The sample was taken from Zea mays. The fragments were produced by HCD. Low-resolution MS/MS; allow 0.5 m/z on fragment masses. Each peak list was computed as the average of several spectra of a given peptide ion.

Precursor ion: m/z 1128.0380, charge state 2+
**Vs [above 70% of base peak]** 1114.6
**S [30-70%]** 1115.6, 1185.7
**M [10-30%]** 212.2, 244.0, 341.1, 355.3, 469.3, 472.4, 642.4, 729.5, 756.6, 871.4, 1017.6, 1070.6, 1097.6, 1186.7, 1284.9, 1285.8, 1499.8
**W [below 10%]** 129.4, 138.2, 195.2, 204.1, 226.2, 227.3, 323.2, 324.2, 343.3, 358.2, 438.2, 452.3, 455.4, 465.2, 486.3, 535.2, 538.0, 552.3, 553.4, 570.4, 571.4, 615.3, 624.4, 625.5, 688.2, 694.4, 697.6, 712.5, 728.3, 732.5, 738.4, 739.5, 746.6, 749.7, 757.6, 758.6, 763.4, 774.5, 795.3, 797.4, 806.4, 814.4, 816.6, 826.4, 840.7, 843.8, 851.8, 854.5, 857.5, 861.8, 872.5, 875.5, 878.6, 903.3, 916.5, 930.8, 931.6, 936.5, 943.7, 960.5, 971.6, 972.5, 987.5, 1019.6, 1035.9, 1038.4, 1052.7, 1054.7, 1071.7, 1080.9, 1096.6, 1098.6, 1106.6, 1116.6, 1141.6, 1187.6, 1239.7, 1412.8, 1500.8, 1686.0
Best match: NPEQTWSQVAPGGSSGTVNNPK
Conf.: 0.99
Monoisotopic mass: 2254.0614 Da; Bond coverage: 16 of 21; Order not fixed by the main ion series: N1-P2, G13-S14, G16-V18, P21-K22
Fragment assignments: 1114.6 (y12), 1185.7 (y13), 1115.6 (y12 13C), 1186.7 (y13 13C), 1499.8 (y16), 341.1 (b3), 1284.9 (y14), 729.5 (y7), 1285.8 (y14 13C), 1097.6 (y12-NH3), 756.6 (b6), 1070.6 (b9), 472.4 (y4), 244.0 (y2), 212.2 (b2), 1017.6 (y11), 469.3 (b4), 1500.8 (y16 13C), 816.6 (y8), 570.4 (b5), 960.5 (y10), 712.5 (y7-NH3), 738.4 (b6-H2O), 1412.8 (y15), 227.3 (y2-NH3), 1098.6 (y12-NH3 13C), 728.3 (a6), 452.3 (b4-NH3), 1686.0 (y17), 1141.6 (b10), 1096.6 (y12-H2O), 324.2 (b3-NH3), 552.3 (b5-H2O), 971.6 (b8), 1071.7 (b9 13C), 1052.7 (b9-H2O), 323.2 (b3-H2O), 455.4 (y4-NH3), 826.4 (b7-NH3), 226.2 (y2-H2O), 358.2 (y3), 195.2 (b2-NH3)